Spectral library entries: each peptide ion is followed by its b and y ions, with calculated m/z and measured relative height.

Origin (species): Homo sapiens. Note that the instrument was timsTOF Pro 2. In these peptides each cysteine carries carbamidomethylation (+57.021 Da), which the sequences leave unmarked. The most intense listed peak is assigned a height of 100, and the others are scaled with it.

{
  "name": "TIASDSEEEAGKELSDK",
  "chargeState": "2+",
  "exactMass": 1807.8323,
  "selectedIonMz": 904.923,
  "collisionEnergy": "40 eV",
  "peak_list": [[215.139, 100, "b(2)"], [286.176, 70, "b(3)"], [591.298, 35, "y(5)"], [776.415, 55, "y(7)"], [833.352, 36, "b(8)"], [847.452, 59, "y(8)"], [962.395, 37, "b(9)"]]
}

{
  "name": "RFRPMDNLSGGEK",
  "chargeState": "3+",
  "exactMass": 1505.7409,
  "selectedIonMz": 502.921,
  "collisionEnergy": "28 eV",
  "peak_list": [[276.155, 37, "y(2)"], [333.177, 42, "y(3)"], [402.203, 45, "b(6)^2"], [477.230, 29, "y(5)"], [515.766, 37, "b(8)^2"], [559.282, 16, "b(9)^2"], [587.793, 34, "b(10)^2"], [590.314, 17, "y(6)"], [602.293, 24, "y(11)^2"], [616.304, 13, "b(11)^2"], [675.827, 30, "y(12)^2"], [680.825, 100, "b(12)^2"], [704.357, 27, "y(7)"], [1203.579, 22, "y(11)"]]
}

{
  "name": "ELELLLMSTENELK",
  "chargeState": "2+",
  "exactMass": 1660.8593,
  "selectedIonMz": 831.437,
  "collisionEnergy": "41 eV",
  "peak_list": [[260.197, 88, "y(2)"], [372.177, 65, "b(3)"], [389.239, 23, "y(3)"], [485.261, 100, "b(4)"], [598.345, 76, "b(5)"], [711.429, 77, "b(6)"], [733.373, 87, "y(6)"], [820.405, 58, "y(7)"], [951.445, 73, "y(8)"], [1064.529, 73, "y(9)"], [1177.613, 91, "y(10)"], [1290.697, 58, "y(11)"], [1419.740, 48, "y(12)"], [1515.761, 92, "b(13)"]]
}

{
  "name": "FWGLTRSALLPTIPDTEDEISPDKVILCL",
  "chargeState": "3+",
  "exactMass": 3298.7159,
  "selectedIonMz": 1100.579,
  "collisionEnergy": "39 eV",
  "peak_list": [[292.133, 100, "y(2)"], [405.217, 51, "y(3)"], [479.276, 19, "y(8)^2"], [518.301, 34, "y(4)"], [573.327, 37, "b(10)^2"], [605.308, 41, "b(5)"], [672.377, 53, "b(12)^2"], [728.919, 54, "b(13)^2"], [761.409, 30, "b(6)"], [777.446, 34, "b(14)^2"], [922.453, 44, "y(16)^2"], [950.004, 62, "b(17)^2"], [957.544, 41, "y(8)"], [978.995, 52, "y(17)^2"], [1032.562, 47, "b(9)"], [1044.576, 34, "y(9)"], [1072.039, 58, "b(19)^2"], [1078.046, 43, "y(19)^2"], [1128.581, 61, "b(20)^2"], [1134.588, 41, "y(20)^2"], [1145.647, 48, "b(10)"], [1157.660, 21, "y(10)"], [1172.097, 29, "b(21)^2"], [1391.719, 58, "b(25)^2"], [1448.261, 31, "b(26)^2"], [1456.831, 40, "b(13)"], [1504.803, 25, "b(27)^2"], [1576.831, 86, "y(28)^2"]]
}

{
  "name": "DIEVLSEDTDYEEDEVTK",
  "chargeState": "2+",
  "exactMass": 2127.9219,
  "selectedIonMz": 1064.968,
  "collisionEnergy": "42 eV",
  "peak_list": [[358.161, 40, "b(3)"], [457.229, 41, "b(4)"], [476.271, 61, "y(4)"], [570.313, 52, "b(5)"], [591.298, 27, "y(5)"], [657.345, 59, "b(6)"], [720.341, 57, "y(6)"], [786.388, 36, "b(7)"], [849.384, 70, "y(7)"], [1002.463, 100, "b(9)"], [1012.447, 39, "y(8)"], [1127.474, 26, "y(9)"], [1228.522, 48, "y(10)"], [1280.553, 15, "b(11)"], [1343.548, 17, "y(11)"], [1472.591, 27, "y(12)"], [1559.623, 56, "y(13)"]]
}

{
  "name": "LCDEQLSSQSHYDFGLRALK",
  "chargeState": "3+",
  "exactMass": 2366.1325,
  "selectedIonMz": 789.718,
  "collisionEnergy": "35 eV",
  "peak_list": [[274.122, 63, "b(2)"], [389.149, 58, "b(3)"], [460.272, 68, "y(8)^2"], [518.192, 19, "b(4)"], [541.803, 59, "y(9)^2"], [600.419, 26, "y(5)"], [643.278, 70, "b(11)^2"], [646.250, 33, "b(5)"], [653.849, 43, "y(11)^2"], [724.809, 11, "b(12)^2"], [759.334, 42, "b(6)"], [761.394, 35, "y(13)^2"], [804.509, 29, "y(7)"], [804.910, 48, "y(14)^2"], [846.366, 17, "b(7)"], [861.452, 95, "y(15)^2"], [919.536, 50, "y(8)"], [925.481, 72, "y(16)^2"], [933.398, 67, "b(8)"], [990.003, 54, "y(17)^2"], [1047.516, 100, "y(18)^2"], [1111.021, 50, "b(19)^2"], [1127.531, 40, "y(19)^2"], [1434.749, 36, "y(12)"]]
}

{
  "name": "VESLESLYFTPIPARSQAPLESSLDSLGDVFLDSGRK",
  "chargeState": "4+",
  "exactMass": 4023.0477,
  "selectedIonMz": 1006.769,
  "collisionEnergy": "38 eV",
  "peak_list": [[316.150, 40, "b(3)"], [429.234, 58, "b(4)"], [547.285, 78, "y(10)^2"], [558.277, 96, "b(5)"], [645.309, 79, "b(6)"], [647.344, 46, "y(12)^2"], [758.393, 53, "b(7)"], [822.447, 12, "y(7)"], [912.952, 88, "y(17)^2"], [921.456, 24, "b(8)"], [921.515, 37, "y(8)"], [959.999, 25, "b(17)^2"], [995.518, 100, "b(18)^2"], [1036.542, 64, "y(9)"], [1053.539, 29, "y(20)^2"], [1068.525, 48, "b(9)"], [1169.573, 53, "b(10)"], [1266.625, 69, "b(11)"], [1379.709, 35, "b(12)"]]
}

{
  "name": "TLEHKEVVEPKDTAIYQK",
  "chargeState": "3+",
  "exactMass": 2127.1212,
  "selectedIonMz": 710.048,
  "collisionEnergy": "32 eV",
  "peak_list": [[438.235, 52, "y(3)"], [481.241, 69, "b(4)"], [532.293, 83, "y(9)^2"], [622.356, 59, "y(5)"], [645.856, 56, "b(11)^2"], [703.370, 79, "b(12)^2"], [723.404, 69, "y(6)"], [738.378, 72, "b(6)"], [789.412, 100, "b(14)^2"], [824.451, 79, "y(14)^2"], [837.446, 34, "b(7)"], [838.430, 23, "y(7)"], [845.954, 70, "b(15)^2"], [927.486, 56, "b(16)^2"], [957.502, 66, "y(16)^2"], [991.515, 64, "b(17)^2"], [1063.578, 50, "y(9)"], [1065.557, 55, "b(9)"], [1192.621, 50, "y(10)"]]
}

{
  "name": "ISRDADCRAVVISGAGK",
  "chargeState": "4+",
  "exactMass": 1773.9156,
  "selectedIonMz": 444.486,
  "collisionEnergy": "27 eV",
  "peak_list": [[210.116, 20, "y(5)^2"], [275.171, 20, "y(3)"], [332.193, 39, "y(4)"], [419.225, 89, "y(5)"], [472.251, 18, "b(4)"], [487.727, 25, "b(8)^2"], [523.246, 29, "b(9)^2"], [532.309, 27, "y(6)"], [543.289, 16, "b(5)"], [559.311, 11, "y(11)^2"], [572.780, 76, "b(10)^2"], [622.314, 100, "b(11)^2"], [631.377, 11, "y(7)"], [652.343, 18, "y(13)^2"], [658.315, 25, "b(6)"], [678.856, 19, "b(12)^2"], [709.856, 20, "y(14)^2"], [750.883, 14, "b(14)^2"], [818.346, 11, "b(7)"], [1144.553, 2, "b(10)"]]
}

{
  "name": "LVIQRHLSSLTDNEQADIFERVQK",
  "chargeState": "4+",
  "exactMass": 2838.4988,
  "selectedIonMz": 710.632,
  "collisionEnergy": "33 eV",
  "peak_list": [[430.777, 83, "b(7)^2"], [474.293, 100, "b(8)^2"], [517.809, 82, "b(9)^2"], [530.341, 56, "y(4)"], [553.304, 45, "y(9)^2"], [574.351, 62, "b(10)^2"], [610.404, 55, "b(5)"], [624.875, 77, "b(11)^2"], [659.383, 48, "y(5)"], [682.388, 35, "b(12)^2"], [739.410, 93, "b(13)^2"], [747.462, 49, "b(6)"], [796.389, 69, "y(13)^2"], [803.931, 86, "b(14)^2"], [806.452, 94, "y(6)"], [846.913, 96, "y(14)^2"], [860.547, 53, "b(7)"], [867.960, 60, "b(15)^2"], [903.479, 64, "b(16)^2"], [919.536, 47, "y(7)"], [946.971, 25, "y(16)^2"], [960.992, 39, "b(17)^2"], [990.487, 64, "y(17)^2"], [1017.534, 47, "b(18)^2"], [1034.563, 27, "y(8)"], [1034.611, 58, "b(9)"], [1105.600, 42, "y(9)"], [1283.175, 60, "b(22)^2"], [1476.744, 40, "y(12)"]]
}

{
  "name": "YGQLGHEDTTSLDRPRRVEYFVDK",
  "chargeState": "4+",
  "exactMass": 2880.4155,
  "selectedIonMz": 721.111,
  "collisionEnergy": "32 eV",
  "peak_list": [[349.151, 85, "b(3)"], [462.235, 86, "b(4)"], [656.315, 65, "b(6)"], [787.366, 100, "b(14)^2"], [1001.432, 96, "b(9)"], [1417.623, 76, "b(13)"]]
}

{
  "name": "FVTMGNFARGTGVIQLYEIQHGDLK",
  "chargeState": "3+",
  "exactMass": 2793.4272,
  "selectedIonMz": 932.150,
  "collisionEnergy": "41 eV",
  "peak_list": [[260.197, 70, "y(2)"], [348.192, 85, "b(3)"], [405.727, 99, "y(7)^2"], [432.245, 15, "y(4)"], [569.304, 100, "y(5)"], [669.835, 91, "b(13)^2"], [697.363, 7, "y(6)"], [726.377, 39, "b(14)^2"], [778.428, 57, "y(13)^2"], [790.406, 59, "b(15)^2"], [810.447, 52, "y(7)"], [846.948, 91, "b(16)^2"], [868.402, 42, "b(8)"], [928.480, 74, "b(17)^2"], [939.489, 88, "y(8)"], [1102.553, 66, "y(9)"], [1158.608, 59, "y(21)^2"], [1182.572, 39, "b(11)"], [1224.129, 66, "y(22)^2"], [1274.652, 74, "y(23)^2"], [1324.668, 38, "b(24)^2"], [1338.662, 26, "b(13)"], [1343.695, 38, "y(11)"], [1451.746, 14, "b(14)"], [1579.805, 16, "b(15)"]]
}

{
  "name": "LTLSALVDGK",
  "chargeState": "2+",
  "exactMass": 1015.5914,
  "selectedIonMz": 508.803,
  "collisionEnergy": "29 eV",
  "peak_list": [[215.139, 34, "b(2)"], [319.161, 25, "y(3)"], [415.255, 22, "b(4)"], [418.230, 7, "y(4)"], [486.292, 16, "b(5)"], [531.314, 16, "y(5)"], [599.376, 15, "b(6)"], [602.351, 28, "y(6)"], [689.383, 100, "y(7)"], [802.467, 46, "y(8)"], [903.515, 16, "y(9)"]]
}

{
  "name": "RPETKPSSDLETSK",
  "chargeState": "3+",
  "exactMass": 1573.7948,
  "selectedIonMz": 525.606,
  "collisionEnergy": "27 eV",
  "peak_list": [[355.203, 100, "b(6)^2"], [482.235, 70, "y(9)^2"], [484.251, 58, "b(4)"], [499.749, 71, "b(9)^2"], [577.319, 28, "y(5)"], [612.346, 8, "b(5)"], [671.336, 97, "b(12)^2"], [692.346, 69, "y(6)"], [779.378, 78, "y(7)"], [866.410, 21, "y(8)"], [963.463, 48, "y(9)"]]
}